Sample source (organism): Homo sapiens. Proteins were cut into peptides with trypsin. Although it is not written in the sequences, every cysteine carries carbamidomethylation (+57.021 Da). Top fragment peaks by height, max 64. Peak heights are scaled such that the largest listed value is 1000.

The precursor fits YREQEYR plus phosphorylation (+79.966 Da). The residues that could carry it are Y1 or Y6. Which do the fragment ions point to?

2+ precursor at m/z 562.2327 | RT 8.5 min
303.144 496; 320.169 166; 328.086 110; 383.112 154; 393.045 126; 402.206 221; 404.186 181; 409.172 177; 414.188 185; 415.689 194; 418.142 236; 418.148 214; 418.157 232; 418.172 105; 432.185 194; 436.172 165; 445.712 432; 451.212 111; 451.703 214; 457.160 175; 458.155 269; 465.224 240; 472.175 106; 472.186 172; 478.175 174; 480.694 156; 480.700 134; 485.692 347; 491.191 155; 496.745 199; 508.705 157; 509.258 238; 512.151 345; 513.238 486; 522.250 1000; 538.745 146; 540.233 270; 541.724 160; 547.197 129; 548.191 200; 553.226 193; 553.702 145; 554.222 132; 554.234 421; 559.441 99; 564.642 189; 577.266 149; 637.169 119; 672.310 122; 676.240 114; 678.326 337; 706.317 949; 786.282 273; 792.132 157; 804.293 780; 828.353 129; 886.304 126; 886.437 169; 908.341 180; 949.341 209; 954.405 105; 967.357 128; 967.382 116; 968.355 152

A fit to b2 at 320.169, y2 at 418.148 and y5 at 804.293 is obtained with Y6 and not with Y1. The modification is placed on Y6, which gives YREQEY(ph)R.

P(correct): 0.98
Fragment assignments: 303.144 (b2-NH3), 320.169 (b2), 418.148 (y2), 432.185 (b3-NH3), 472.186 (y6-NH3^2), 480.700 (y6^2), 513.238 (p-H3PO4^2), 547.197 (y3), 553.226 (p-H2O^2), 577.266 (b4), 706.317 (b5), 786.282 (y5-H2O), 804.293 (y5), 949.341 (b6)